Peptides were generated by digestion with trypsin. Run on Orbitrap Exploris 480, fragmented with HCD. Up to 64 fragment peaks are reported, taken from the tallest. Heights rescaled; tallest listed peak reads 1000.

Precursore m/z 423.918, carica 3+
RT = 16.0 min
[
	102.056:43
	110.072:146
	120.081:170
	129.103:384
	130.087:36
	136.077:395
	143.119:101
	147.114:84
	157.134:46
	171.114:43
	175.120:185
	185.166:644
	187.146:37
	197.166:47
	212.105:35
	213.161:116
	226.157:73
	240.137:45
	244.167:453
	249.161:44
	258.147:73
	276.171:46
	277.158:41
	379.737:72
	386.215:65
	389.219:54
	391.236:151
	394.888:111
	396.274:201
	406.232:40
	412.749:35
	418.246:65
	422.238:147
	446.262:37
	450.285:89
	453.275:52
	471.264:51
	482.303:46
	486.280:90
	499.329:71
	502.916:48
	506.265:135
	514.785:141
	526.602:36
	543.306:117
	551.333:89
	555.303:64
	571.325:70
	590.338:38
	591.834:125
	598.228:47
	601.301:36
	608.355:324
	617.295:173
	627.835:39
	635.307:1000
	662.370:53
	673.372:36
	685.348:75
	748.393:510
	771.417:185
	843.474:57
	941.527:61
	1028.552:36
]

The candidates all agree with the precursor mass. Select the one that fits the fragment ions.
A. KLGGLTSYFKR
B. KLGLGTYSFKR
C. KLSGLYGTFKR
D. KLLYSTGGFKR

KLSGLYGTFKR, labeled C.

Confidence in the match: almost certain
Matched peaks:
- 136.08: immonium Y
- 608.36: y5
- 771.42: y6
- 175.12: y1
- 120.08: immonium F
- 514.79: y9(2+)
- 506.27: y9-17(2+)
- 450.29: y3
- 551.33: y4
- 258.15: int. LSG
- 499.33: b5
- 571.33: y10(2+)
- 418.25: precursor-17(3+)
- 386.22: y6(2+)
- 941.53: y8
- 471.26: y8(2+)
- 482.30: b5-17
- 276.17: y4(2+)
- 240.14: int. LSG-18
- 590.34: y5-18
- 1028.55: y9